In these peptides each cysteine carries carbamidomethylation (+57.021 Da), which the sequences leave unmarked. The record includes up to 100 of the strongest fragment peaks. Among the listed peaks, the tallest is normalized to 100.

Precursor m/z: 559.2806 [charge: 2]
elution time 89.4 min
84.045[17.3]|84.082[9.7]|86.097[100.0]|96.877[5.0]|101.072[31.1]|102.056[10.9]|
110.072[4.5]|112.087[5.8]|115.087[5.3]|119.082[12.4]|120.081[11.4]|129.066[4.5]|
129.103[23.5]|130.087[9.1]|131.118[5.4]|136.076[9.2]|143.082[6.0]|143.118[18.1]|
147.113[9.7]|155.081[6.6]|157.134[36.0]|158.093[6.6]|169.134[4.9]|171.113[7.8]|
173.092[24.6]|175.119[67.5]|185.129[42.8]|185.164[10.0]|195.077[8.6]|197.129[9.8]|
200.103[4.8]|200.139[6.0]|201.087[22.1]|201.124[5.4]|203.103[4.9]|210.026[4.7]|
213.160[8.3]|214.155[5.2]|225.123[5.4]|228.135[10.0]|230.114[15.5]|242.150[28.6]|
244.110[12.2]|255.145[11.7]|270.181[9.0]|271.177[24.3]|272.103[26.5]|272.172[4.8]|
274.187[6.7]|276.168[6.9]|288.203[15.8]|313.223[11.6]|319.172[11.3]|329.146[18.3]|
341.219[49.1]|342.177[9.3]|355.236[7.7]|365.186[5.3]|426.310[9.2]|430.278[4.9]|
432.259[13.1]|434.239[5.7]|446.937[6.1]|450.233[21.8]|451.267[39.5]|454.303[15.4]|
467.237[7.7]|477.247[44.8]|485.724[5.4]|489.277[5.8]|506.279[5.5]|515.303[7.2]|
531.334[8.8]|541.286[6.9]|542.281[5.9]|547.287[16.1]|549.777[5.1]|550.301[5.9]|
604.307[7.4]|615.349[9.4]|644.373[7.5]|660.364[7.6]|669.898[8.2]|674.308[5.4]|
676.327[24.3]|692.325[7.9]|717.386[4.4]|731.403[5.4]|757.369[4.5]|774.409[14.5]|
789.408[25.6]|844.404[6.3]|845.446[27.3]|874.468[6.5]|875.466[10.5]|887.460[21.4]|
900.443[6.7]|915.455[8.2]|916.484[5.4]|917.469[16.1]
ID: AEQLEDLGSR - very strong, 99%
PTMs: none; Chemical formula: C45H76N14O19; Monoisotopic mass: 1116.5411 Da; Mass error: +4.9 ppm
Ions assigned:
  84.045 imm E-H2O
  86.097 imm L/I
  101.072 imm Q
  102.056 imm E
  112.087 imm R-NH3
  158.093 y1-NH3
  173.092 a2
  175.119 y1
  201.087 b2
  319.172 y3
  329.146 b3
  432.259 y4
  450.233 y8-H2O++
  547.287 y5
  676.327 y6
  789.408 y7
  900.443 y8-NH3
  917.469 y8

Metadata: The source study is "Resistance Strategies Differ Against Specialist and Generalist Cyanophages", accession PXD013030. Proteins were subjected to digestion with trypsin. Note that the data were acquired on Q Exactive with HCD fragmentation.